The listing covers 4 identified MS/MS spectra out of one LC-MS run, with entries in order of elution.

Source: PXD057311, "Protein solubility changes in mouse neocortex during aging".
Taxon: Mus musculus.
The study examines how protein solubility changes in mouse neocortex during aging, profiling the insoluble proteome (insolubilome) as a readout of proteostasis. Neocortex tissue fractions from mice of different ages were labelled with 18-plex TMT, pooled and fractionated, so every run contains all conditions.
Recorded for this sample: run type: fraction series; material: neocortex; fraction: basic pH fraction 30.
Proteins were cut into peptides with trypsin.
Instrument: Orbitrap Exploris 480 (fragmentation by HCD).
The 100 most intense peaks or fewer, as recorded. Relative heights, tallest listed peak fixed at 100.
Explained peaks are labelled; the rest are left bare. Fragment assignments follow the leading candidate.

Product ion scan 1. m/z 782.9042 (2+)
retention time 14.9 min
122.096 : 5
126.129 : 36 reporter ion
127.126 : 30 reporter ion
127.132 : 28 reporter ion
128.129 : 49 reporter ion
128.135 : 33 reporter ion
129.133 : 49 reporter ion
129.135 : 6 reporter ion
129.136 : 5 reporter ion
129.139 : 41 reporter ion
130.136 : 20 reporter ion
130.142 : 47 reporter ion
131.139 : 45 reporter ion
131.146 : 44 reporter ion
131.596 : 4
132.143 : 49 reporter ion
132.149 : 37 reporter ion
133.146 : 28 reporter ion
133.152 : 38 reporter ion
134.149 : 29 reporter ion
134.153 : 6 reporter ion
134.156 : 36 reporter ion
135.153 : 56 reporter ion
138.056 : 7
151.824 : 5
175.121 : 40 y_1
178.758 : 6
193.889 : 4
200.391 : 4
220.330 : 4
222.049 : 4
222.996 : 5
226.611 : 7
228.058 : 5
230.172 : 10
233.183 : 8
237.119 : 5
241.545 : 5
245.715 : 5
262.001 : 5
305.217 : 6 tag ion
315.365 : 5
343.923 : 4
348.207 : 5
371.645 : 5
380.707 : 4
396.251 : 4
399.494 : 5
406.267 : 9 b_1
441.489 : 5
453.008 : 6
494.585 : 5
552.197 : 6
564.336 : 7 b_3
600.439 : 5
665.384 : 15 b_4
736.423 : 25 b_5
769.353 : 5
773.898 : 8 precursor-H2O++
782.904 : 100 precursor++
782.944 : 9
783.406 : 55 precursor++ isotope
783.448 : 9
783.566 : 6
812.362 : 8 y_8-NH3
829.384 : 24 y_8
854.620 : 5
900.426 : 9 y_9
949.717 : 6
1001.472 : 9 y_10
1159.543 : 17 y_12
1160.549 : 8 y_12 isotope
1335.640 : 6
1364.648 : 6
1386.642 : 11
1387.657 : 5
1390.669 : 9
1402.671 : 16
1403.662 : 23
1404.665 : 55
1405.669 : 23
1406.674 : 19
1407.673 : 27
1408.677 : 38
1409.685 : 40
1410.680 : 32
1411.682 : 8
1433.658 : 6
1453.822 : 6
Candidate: [TMTpro]-TSATAPAGGEQDR [fairly high, 90%]
Intensity explained: 67%
From protein: Voltage-dependent N-type calcium channel subunit alpha-1B (Cacna1b, O55017)
Taxon: Mus musculus

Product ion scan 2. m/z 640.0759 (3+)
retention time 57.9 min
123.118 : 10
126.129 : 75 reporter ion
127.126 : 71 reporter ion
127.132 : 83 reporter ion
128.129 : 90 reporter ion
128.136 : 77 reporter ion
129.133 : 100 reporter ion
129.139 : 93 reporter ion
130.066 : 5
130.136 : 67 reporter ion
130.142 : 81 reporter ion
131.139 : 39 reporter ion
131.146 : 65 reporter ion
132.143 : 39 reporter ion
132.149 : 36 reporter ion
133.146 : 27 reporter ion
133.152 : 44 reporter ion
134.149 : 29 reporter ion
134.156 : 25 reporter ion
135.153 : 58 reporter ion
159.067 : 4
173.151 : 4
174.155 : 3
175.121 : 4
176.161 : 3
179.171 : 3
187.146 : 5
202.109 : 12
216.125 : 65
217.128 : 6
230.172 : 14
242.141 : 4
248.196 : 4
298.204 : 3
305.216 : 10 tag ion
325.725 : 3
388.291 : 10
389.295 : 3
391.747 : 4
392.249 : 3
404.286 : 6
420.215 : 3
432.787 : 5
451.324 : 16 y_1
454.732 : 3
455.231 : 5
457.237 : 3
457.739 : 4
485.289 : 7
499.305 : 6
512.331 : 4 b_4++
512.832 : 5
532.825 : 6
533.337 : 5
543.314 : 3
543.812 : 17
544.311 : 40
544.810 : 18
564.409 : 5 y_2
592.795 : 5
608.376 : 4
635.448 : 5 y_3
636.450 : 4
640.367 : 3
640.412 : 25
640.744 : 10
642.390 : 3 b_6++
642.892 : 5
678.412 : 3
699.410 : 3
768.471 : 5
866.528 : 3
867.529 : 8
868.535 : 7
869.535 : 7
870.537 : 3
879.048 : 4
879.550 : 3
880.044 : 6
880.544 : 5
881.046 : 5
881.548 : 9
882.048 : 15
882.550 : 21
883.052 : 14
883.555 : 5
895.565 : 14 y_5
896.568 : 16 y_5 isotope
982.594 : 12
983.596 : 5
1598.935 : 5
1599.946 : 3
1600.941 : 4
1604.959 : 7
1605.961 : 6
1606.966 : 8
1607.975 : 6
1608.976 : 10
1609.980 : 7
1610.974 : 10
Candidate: [TMTpro]-GTQK[TMTpro]PYALK[TMTpro] [fairly high, 90%]
Intensity explained: 67%
From protein: Calcium/calmodulin-dependent protein kinase type IV (Camk4, P08414)
Taxon: Mus musculus

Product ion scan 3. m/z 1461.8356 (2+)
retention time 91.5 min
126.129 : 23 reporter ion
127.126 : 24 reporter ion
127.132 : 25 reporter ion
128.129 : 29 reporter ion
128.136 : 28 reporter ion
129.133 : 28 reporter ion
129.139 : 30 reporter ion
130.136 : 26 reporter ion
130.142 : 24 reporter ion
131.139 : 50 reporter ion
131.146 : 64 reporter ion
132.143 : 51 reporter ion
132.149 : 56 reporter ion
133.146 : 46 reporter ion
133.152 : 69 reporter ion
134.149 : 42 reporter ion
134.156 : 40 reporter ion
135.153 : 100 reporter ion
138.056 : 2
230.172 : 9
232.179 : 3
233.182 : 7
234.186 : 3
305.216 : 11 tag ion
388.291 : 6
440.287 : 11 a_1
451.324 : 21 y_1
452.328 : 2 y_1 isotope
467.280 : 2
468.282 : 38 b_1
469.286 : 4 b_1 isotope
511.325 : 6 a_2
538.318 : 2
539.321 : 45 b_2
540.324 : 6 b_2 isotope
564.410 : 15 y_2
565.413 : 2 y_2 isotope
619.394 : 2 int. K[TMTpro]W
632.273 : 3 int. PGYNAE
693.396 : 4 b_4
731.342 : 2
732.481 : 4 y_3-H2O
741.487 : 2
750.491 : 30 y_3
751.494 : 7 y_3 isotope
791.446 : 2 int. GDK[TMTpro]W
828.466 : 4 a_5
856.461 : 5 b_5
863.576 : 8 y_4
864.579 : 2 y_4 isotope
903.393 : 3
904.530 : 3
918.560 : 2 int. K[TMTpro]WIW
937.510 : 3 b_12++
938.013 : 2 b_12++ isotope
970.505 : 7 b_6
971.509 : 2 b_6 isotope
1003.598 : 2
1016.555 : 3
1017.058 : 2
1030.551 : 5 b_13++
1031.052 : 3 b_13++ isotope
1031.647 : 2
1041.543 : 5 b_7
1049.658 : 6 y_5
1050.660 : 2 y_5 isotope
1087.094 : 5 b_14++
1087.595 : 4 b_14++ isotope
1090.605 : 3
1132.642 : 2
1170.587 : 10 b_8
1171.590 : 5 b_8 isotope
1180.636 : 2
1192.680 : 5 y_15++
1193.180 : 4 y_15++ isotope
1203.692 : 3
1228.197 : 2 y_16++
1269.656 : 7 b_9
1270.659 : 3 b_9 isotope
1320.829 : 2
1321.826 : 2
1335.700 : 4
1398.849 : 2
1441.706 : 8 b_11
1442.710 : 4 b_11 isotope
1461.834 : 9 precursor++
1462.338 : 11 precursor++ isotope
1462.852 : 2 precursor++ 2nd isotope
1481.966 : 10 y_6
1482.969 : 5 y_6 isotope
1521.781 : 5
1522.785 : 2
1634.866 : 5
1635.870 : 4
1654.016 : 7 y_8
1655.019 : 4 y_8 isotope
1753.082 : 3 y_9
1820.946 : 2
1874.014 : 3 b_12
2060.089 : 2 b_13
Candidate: [TMTpro]-YAPGYNAEVGDK[TMTpro]WIWLK[TMTpro] [high, 99%]
Intensity explained: 93%
From protein: NADH dehydrogenase [ubiquinone] 1 alpha subcomplex subunit 10, mitochondrial (Ndufa10, Q99LC3)
Taxon: Mus musculus

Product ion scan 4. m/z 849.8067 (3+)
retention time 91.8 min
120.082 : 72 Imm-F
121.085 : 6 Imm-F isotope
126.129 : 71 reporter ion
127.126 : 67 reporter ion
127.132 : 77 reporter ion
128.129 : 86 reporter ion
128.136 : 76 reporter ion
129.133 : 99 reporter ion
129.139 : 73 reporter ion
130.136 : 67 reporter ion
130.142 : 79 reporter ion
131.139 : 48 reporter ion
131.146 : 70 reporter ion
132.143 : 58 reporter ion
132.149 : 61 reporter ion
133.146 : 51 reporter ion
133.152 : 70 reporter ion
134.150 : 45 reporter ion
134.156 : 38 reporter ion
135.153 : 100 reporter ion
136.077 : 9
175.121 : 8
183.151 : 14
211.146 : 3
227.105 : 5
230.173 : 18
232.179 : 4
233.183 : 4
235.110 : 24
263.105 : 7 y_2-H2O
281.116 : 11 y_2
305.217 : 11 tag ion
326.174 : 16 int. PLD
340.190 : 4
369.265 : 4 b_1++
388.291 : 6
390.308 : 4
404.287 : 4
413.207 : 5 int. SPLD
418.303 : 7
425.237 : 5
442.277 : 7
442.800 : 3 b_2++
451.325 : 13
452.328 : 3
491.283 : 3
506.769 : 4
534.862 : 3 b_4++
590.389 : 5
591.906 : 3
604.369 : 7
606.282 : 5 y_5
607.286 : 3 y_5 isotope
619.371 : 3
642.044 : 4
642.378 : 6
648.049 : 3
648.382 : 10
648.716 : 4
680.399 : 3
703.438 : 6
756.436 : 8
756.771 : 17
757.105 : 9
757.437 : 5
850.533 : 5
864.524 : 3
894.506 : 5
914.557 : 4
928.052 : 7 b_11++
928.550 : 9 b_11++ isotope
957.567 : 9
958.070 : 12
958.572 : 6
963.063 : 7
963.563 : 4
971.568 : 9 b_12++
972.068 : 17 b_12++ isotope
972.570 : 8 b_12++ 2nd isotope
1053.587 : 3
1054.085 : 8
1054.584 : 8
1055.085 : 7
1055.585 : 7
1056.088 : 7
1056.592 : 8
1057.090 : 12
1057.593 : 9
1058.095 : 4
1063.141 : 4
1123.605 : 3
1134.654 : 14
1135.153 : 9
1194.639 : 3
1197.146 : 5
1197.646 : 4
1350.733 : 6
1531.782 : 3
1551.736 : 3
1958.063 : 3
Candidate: [TMTpro]-K[TMTpro]FLALMREEGASPLDFD [high, 99%]
Intensity explained: 77%
From protein: Vesicle-fusing ATPase (Nsf, P46460)
Taxon: Mus musculus